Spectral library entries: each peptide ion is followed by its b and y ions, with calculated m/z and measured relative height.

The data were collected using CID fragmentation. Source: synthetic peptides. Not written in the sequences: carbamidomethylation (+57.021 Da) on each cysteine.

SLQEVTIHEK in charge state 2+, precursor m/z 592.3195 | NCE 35
201.123[11%] b2;
276.155[13%] y2;
329.182[11%] b3;
363.711[2%] y6++;
413.214[44%] y3;
458.225[26%] b4;
492.261[76%] y8++;
526.298[31%] y4;
548.803[13%] y9++;
557.293[15%] b5;
627.346[100%] y5;
658.341[6%] b6;
726.414[65%] y6;
771.425[2%] b7;
855.457[89%] y7;
908.484[21%] b8;
983.516[42%] y8;
1037.526[11%] b9

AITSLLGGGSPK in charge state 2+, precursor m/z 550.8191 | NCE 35
185.128[8%] b2;
244.166[19%] y2;
286.176[6%] b3;
331.198[40%] y3;
373.208[4%] b4;
388.219[6%] y4;
445.241[23%] y5;
458.759[41%] y10++;
486.292[33%] b5;
502.262[100%] y6;
599.376[57%] b6;
615.346[77%] y7;
656.398[14%] b7;
713.419[5%] b8;
728.430[11%] y8;
770.441[37%] b9;
815.462[18%] y9;
857.473[34%] b10;
916.510[55%] y10

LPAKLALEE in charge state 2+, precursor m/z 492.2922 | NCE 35
148.060[3%] y1;
211.144[4%] b2;
277.103[3%] y2;
282.181[1%] b3;
390.187[3%] y3;
410.276[3%] b4;
418.766[11%] b8++;
435.750[100%] y8++;
461.224[1%] y4;
523.360[2%] b5;
574.308[1%] y5;
594.397[6%] b6;
702.403[2%] y6;
707.481[13%] b7;
773.440[17%] y7;
836.524[17%] b8;
870.493[10%] y8

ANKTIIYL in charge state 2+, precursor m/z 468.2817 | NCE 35
186.087[4%] b2;
295.165[100%] y2;
314.182[5%] b3;
402.734[35%] b7++;
408.249[20%] y3;
415.230[4%] b4;
432.763[2%] y7++;
521.333[4%] y4;
528.314[24%] b5;
622.381[9%] y5;
641.398[96%] b6;
750.476[15%] y6;
804.461[57%] b7;
864.519[1%] y7

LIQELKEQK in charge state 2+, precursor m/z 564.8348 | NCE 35
227.175[27%] b2;
275.171[17%] y2;
323.200[10%] y5++;
355.234[21%] b3;
387.721[4%] y6++;
404.214[25%] y3;
427.753[2%] b7++;
451.751[81%] y7++;
484.277[33%] b4;
491.782[12%] b8++;
508.293[46%] y8++;
532.309[94%] y4;
597.361[25%] b5;
645.393[52%] y5;
725.456[10%] b6;
774.436[83%] y6;
854.498[48%] b7;
902.494[100%] y7;
982.557[40%] b8;
1015.578[2%] y8

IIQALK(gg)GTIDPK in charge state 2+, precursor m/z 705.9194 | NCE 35
227.175[5%] b2;
244.166[66%] y2;
355.234[11%] b3;
359.193[16%] y3;
426.271[15%] b4;
472.277[6%] y4;
493.287[2%] y8++;
526.827[2%] b9++;
528.806[2%] y9++;
539.355[14%] b5;
573.324[9%] y5;
584.340[43%] b10++;
592.835[21%] y10++;
630.346[69%] y6;
632.867[4%] b11++;
649.377[31%] y11++;
781.493[29%] b6;
838.515[5%] b7;
872.484[36%] y7;
939.562[5%] b8;
985.568[17%] y8;
1052.646[27%] b9;
1056.605[23%] y9;
1167.673[100%] b10;
1184.663[9%] y10;
1264.726[2%] b11

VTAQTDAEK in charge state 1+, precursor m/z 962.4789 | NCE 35
347.193[24%] y3;
400.219[9%] b4;
462.219[32%] y4;
501.267[9%] b5;
563.267[75%] y5;
616.294[40%] b6;
687.331[36%] b7;
691.326[23%] y6;
762.363[95%] y7;
816.373[100%] b8;
863.411[30%] y8